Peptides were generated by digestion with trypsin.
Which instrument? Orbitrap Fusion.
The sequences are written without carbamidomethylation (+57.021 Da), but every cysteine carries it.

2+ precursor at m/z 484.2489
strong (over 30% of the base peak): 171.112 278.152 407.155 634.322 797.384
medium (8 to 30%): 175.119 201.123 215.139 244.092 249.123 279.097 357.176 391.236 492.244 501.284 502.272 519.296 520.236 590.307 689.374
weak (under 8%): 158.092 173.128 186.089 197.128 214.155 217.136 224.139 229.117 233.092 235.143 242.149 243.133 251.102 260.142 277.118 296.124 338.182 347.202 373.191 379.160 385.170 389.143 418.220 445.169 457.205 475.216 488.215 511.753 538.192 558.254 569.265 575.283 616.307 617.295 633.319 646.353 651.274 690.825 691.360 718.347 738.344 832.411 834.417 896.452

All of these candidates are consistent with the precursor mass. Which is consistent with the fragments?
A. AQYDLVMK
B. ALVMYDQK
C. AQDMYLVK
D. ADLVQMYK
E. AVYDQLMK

Option E.

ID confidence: 0.99
Fragment assignments:
171.112	b2
214.155	internal-QL-CO
242.149	internal-QL
244.092	internal-DQ
251.102	internal-YD-CO
260.142	y2-H2O
278.152	y2
279.097	internal-YD
357.176	internal-DQL
373.191	internal-QLM
391.236	y3
407.155	internal-YDQ
488.215	internal-DQLM
501.284	y4-H2O
502.272	y4-NH3
519.296	y4
520.236	internal-YDQL
616.307	y5-H2O
617.295	y5-NH3
634.322	y5
797.384	y6
896.452	y7